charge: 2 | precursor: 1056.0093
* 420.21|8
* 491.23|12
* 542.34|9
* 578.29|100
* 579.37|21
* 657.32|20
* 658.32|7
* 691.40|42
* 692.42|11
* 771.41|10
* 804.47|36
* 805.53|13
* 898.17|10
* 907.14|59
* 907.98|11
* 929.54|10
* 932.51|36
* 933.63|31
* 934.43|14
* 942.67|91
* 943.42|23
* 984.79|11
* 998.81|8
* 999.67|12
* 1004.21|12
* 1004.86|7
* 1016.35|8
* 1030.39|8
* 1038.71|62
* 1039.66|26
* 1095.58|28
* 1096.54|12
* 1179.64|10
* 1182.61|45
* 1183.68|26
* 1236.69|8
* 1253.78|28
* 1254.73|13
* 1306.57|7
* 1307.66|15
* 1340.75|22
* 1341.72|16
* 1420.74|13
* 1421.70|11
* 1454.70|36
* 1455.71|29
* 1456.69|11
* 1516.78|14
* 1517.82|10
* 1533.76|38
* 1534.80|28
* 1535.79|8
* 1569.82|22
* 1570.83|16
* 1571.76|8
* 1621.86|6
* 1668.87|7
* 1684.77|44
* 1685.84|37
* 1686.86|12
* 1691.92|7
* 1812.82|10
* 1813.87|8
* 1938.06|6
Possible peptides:
- NIAKDDNSASYQLISAMNR - 99%
Calculated monoisotopic mass: 2110.0113 Da
Matched intensity: 78%
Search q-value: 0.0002
Protein: UPF0182 protein Rv3193c (Rv3193c, P9WFL3)
Observed mass: 2110.004 Da
Residues whose order the peaks leave open: N1-I2, M17-R19
Interpreted peaks: y3 420.21, y4 491.23, y5 578.29, y6 691.40, y7 804.47, y8 932.51, y9 1095.58, y10 1182.61, y11 1253.78, y12 1340.75, y13 1454.70, y14 1569.82, y15 1684.77, y16 1812.82, y16^2 907.14, y17^2 942.67, b5 542.34, b6 657.32, b7 771.41, b9 929.54, b10 1016.35, b11 1179.64, b12 1307.66, b13 1420.74, b14 1533.76, b16 1691.92, y11-NH3 1236.69, y16-H2O^2 898.17, b14-NH3 1516.78, y5 M+1 579.37, b6 M+1 658.32, y6 M+1 692.42, y7 M+1 805.53, y9 M+1 1096.54, y10 M+1 1183.68, y11 M+1 1254.73, y12 M+1 1341.72, b13 M+1 1421.70, y13 M+1 1455.71, b14-NH3 M+1 1517.82, b14 M+1 1534.80, y14 M+1 1570.83, y15 M+1 1685.84, y16 M+1 1813.87

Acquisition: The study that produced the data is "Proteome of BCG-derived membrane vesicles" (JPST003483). The sample was obtained from Mycobacterium tuberculosis variant bovis BCG. Experimental condition: strain: BCG; material: membrane vesicles; extract: SDS-PAGE in-gel tryptic digest. The protease used was trypsin. The mass spectrometer used for acquisition was LTQ Orbitrap Velos Pro. Fragment masses are of low resolution, good to about 0.5 m/z.